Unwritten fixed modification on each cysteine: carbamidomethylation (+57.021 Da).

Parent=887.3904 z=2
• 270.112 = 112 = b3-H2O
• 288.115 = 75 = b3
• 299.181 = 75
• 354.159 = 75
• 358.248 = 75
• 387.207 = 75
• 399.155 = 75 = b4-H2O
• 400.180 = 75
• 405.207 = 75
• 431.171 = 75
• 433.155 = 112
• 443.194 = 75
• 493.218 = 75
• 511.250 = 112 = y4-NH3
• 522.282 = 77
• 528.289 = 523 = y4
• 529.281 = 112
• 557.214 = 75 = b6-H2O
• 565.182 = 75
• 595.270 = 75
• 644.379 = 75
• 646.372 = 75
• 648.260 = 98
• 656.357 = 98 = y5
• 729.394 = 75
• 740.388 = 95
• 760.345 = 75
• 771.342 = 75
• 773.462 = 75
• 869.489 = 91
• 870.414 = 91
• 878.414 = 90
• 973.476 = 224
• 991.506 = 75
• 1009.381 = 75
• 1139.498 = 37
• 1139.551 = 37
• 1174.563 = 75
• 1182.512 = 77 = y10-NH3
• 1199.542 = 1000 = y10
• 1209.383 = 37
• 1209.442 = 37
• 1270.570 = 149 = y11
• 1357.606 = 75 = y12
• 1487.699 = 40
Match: ESAESAPEGEMQPQQR
Posterior probability: 0.90
Modified residues: none | Chemical formula: C70H112N22O30S | Theoretical neutral mass: 1772.7635 Da | Backbone bonds with an ion: 6 of 15 | Precursor neutral mass: 1772.766 Da | Order not shown by the fragments: E1-A3, P7-M11, P13-R16

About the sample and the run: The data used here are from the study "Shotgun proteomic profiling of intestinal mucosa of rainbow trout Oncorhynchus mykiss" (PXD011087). In terms of species, the sample is from Oncorhynchus mykiss. Recorded for this sample: material: posterior intestinal mucosa; treatment: Yersinia ruckeri biotype 2 (A7959-11) bath exposure; time: 3 days post exposure; extract: FASP tryptic digest. Protein digestion was performed with trypsin. The measurements were made on TripleTOF 5600.